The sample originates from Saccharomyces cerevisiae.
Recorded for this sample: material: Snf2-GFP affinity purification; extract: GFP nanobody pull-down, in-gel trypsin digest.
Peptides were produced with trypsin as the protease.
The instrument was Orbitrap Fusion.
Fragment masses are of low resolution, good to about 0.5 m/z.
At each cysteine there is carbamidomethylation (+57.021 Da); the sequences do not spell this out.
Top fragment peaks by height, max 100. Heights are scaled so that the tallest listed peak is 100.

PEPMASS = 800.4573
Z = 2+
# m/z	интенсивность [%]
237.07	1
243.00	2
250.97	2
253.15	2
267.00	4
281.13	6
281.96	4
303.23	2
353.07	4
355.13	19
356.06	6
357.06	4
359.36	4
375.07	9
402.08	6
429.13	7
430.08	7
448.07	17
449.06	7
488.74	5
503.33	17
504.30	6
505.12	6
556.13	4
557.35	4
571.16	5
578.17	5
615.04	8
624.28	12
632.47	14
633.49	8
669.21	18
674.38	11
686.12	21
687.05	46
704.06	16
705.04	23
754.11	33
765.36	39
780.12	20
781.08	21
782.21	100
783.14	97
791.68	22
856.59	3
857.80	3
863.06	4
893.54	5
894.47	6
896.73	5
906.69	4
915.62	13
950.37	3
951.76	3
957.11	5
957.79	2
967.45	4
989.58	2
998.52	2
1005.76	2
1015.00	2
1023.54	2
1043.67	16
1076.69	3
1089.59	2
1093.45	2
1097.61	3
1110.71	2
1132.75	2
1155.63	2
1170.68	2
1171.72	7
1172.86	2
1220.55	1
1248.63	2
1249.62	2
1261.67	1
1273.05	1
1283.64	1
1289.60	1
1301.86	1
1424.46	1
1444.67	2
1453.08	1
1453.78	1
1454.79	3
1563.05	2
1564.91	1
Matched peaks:
303.23	y2 +RK
503.33	y4 +SI
632.47	y5 +E
915.62	y8 +LAV
1043.67	y9 +Q
1171.72	y10 +Q
429.13	b4
557.35	b5 +Q
1097.61	b10
791.68	precursor-H2O²⁺
504.30	y4 M+1
1172.86	y10 M+1
Rank 1: VSIEQQLAVESIRK
Estimated confidence: very high, 99%
Calculated mass: 1598.8992 Da; Precursor error: +0.5 ppm; Backbone bonds with an ion: 6 of 13; Species: Saccharomyces cerevisiae; Observed mass: 1598.900 Da; Order not shown by the fragments: V1-E4, L7-V9, S11-I12, R13-K14